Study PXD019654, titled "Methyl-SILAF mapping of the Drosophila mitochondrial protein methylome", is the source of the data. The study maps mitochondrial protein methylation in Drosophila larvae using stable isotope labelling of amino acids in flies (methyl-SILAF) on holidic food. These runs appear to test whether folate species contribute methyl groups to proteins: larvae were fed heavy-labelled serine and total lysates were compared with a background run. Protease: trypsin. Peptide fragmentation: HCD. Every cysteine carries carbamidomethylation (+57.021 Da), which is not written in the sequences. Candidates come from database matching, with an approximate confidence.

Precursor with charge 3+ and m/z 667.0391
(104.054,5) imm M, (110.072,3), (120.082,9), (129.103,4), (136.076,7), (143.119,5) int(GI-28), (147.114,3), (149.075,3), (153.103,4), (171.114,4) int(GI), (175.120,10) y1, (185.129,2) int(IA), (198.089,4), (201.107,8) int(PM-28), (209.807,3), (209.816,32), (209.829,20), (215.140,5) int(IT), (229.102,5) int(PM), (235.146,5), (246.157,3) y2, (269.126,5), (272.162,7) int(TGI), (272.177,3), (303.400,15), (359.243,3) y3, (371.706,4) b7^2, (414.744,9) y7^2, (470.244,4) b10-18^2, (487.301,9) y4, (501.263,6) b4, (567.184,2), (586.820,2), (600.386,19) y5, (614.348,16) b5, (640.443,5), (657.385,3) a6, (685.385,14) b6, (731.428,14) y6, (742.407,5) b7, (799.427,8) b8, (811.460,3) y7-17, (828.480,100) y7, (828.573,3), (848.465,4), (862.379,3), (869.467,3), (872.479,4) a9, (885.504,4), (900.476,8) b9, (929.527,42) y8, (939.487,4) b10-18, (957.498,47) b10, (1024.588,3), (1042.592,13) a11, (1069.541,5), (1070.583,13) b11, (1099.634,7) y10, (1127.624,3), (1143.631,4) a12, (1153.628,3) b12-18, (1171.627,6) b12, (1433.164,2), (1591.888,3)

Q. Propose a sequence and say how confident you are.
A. RVNMIAGGTGITPMLQLAR
ID confidence: 99%

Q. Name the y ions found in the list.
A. y1, y2, y3, y4, y5, y6, y7, y8 and y10.

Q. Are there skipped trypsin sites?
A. n = 1; after R1.